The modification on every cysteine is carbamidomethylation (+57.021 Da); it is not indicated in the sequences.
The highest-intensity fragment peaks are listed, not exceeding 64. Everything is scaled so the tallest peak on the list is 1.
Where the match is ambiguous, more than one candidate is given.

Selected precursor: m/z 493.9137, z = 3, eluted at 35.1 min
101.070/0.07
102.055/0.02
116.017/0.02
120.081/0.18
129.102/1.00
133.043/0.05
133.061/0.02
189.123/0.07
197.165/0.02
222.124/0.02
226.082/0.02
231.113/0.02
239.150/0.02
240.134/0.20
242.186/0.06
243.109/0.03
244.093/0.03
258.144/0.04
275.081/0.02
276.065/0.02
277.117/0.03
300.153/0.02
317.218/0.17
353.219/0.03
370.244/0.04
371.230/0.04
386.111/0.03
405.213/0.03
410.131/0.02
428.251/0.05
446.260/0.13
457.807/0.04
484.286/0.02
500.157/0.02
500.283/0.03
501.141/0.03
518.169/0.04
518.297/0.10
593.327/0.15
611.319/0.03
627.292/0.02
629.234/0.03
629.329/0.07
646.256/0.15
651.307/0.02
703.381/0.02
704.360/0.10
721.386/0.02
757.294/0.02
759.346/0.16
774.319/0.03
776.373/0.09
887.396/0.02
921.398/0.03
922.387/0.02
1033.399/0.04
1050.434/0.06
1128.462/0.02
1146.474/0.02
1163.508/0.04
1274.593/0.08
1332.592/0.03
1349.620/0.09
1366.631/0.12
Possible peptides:
1. IKQNCDQFEKLG (99%)
Precursor mass error: +0.3 ppm | Explained intensity: 42% | Backbone bonds with an ion: 9 of 11 | Source protein: Albumin (ALB, P02769) | Location: 411-422
Ion assignments: 101.070 = imm(Q); 102.055 = imm(E); 120.081 = imm(F); 133.043 = imm(C(cam)); 189.123 = y2; 242.186 = b2; 317.218 = y3; 353.219 = b3-NH3; 370.244 = b3; 371.230 = int EKL; 405.213 = int FEK; 428.251 = y4-H2O; 446.260 = y4; 484.286 = b4; 518.297 = int FEKL; 593.327 = y5; 627.292 = b5-NH3; 703.381 = y6-H2O; 704.360 = y6-NH3; 721.386 = y6; 759.346 = b6; 887.396 = b7; 1163.508 = b9; 1349.620 = y11-NH3; 1366.631 = y11

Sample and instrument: The study's record names Homo sapiens and Mus musculus. No protease step here; the peptides were measured undigested. Analysis was carried out on Q Exactive.